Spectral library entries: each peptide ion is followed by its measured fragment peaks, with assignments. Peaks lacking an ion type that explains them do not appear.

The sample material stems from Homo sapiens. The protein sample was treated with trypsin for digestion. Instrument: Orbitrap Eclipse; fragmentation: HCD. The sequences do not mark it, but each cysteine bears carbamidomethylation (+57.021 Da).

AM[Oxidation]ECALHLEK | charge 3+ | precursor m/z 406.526
(129.102 86.6)(y1-H2O) (130.087 63.0)(y1-NH3) (147.112 100.0)(y1) (155.081 50.0)(b2-CH4SO) (276.154 28.3)(y2)
(385.192 84.8)(parent-CH4SO+++) (389.240 34.0)(y3) (435.732 34.8)(y7++) (491.245 68.7)(y8-H2O++) (500.250 27.7)(y8++)
(526.297 75.4)(y4) (639.388 50.6)(y5) (710.419 62.6)(y6)
Probability correct: 0.99

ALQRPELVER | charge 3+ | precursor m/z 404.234
(157.134 35.8)(a2) (175.119 22.3)(y1) (185.129 5.0)(b2) (371.714 5.7)(y6++) (449.758 6.7)(y7++)
(504.782 13.8)(y8-H2O++) (505.278 10.6)(y8-NH3++) (511.261 5.1)(internal QRPE) (513.788 100.0)(y8++) (516.316 5.3)(y4)
(570.326 33.0)(y9++) (695.384 5.4)(b6) (742.407 24.1)(y6)
Probability correct: 0.99

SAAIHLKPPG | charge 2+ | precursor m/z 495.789
(131.081 18.1)(a2) (159.077 30.4)(b2) (173.092 37.4)(y2) (230.113 48.2)(b3) (270.144 100.0)(y3)
(322.188 11.4)(internal AIH) (324.696 18.7)(y6++) (379.244 18.0)(internal HLK) (381.235 13.9)(y7++) (398.239 18.1)(y4)
(452.268 11.0)(y9++) (480.258 20.5)(b5) (511.319 14.2)(y5) (593.333 16.5)(b6) (648.382 15.9)(y6)
Probability correct: 0.99